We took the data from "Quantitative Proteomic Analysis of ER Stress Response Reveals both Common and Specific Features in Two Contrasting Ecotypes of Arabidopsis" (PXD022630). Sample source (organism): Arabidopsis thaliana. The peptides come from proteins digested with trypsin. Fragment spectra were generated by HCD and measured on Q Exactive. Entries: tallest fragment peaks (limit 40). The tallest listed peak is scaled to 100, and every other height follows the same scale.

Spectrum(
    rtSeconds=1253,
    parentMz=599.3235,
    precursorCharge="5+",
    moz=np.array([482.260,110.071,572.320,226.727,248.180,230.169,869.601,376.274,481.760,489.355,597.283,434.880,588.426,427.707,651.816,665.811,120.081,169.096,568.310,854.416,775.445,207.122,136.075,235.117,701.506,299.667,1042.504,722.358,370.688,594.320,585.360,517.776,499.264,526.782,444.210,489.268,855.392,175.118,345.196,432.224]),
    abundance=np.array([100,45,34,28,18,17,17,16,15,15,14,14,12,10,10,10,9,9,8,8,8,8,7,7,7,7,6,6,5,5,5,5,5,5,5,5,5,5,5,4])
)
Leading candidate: (+229.16)-C(+57.02)VHNNPQGGHLPDYAPHPAIVLK(+229.16) (very high)
Modifications: a TMT 6/10/11-plex tag on the N-terminus, carbamidomethylation on C1 and a TMT 6/10/11-plex tag on K23
Calculated monoisotopic mass: 2991.5907 Da
Precursor mass error: -3.2 ppm
Share of listed intensity explained: 40%
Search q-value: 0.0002
Source protein: Bifunctional nuclease 1 (BBD1, Q9FWS6)
Protein positions: 117-139
Precursor neutral mass: 2991.581 Da
Matched peaks:
110.071  Imm-H
136.075  Imm-Y
230.169  intact tag
370.688  b4²⁺
376.274  y1
427.707  b5²⁺
444.210  b10³⁺
489.268  b2
489.355  y2
588.426  y3
597.283  b9²⁺
665.811  b10²⁺
701.506  y4
722.358  b11²⁺
775.445  y12²⁺
854.416  b5
869.601  y6